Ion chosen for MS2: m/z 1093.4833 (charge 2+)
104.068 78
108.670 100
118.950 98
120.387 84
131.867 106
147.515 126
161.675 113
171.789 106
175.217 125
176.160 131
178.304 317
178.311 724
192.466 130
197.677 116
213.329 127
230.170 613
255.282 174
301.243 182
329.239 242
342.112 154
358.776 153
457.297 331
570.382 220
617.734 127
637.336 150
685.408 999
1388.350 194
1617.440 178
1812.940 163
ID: [TMT6plex]-VQIDPSSYGEFYGGDC[Carbamidomethyl]Y (confidence 0.90)
Modified residues: a TMT 6/10/11-plex tag on the N-terminus and carbamidomethylation on C16; Formula: C95[13C]4H137N20[15N]O33S; Calculated mass: 2184.9513 Da; Matched intensity: 43%; Cleavages seen: 5 of 16; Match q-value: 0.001; Protein match: Scinderin (Scin, Q60604); Residues: 409-425; Protein's organism: Mus musculus; Neutral mass: 2184.952 Da; Termini: one end was not made by the enzyme
Peaks accounted for: whole tag at 230.170, a1 at 301.243, b1 at 329.239, y2 at 342.112, b2 at 457.297, b3 at 570.382, b4 at 685.408

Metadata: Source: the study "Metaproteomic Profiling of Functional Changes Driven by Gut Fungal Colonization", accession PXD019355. Organism of origin: Mus musculus. Recorded for this sample: material: jejunal tissue. Digest: trypsin. Instrument and fragmentation method: Orbitrap Fusion Lumos, HCD.